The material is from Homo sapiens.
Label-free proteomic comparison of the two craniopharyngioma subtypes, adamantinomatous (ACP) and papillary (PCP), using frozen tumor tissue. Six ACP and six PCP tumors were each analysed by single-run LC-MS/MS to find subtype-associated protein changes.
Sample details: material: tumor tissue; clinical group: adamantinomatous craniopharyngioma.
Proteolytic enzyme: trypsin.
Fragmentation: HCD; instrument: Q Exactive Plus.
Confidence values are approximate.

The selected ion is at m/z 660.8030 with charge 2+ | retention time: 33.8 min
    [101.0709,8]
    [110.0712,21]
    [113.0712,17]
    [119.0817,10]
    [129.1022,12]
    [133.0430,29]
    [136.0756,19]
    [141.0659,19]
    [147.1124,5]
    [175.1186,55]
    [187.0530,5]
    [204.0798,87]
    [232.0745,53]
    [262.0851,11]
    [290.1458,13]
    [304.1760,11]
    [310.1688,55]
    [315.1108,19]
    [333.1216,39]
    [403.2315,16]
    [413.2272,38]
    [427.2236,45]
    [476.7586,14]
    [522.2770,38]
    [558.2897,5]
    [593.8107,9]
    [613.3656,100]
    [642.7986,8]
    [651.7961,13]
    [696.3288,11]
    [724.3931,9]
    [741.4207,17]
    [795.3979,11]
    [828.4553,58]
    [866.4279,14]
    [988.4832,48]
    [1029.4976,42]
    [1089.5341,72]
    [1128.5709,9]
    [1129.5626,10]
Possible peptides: {"C[Carbamidomethyl]ATC[Carbamidomethyl]SQPILDR": "99%"}
Mods: carbamidomethylation on C1 and carbamidomethylation on C4 | Theoretical neutral mass: 1319.5962 Da | Precursor mass error: -3.6 ppm | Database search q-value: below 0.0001 | Protein match: Thyroid receptor-interacting protein 6 (TRIP6, Q15654) | Organism: Homo sapiens | Measured neutral mass: 1319.591 Da | Residues the ladder does not order: C1-A2, P7-I8
Ions assigned: y1 (175.1186); y2 (290.1458); y3 (403.2315); y5 (613.3656); y6 (741.4207); y7 (828.4553); y8 (988.4832); y9 (1089.5341); b2 (232.0745); b3 (333.1216); y6-NH3 (724.3931); b3-H2O (315.1108); a1 (133.0430); a2 (204.0798); p-H2O++ (651.7961); internal TC[Carbamidomethyl] (262.0851); immonium Q (101.0709)
Probable co-eluting peptide: RHEVPPHVYAVTEGAYR, charge 3, m/z 661.01; its peaks: b4 (522.2770); y6 (696.3288); y7 (795.3979); y9 (1029.4976); y10 (1128.5709)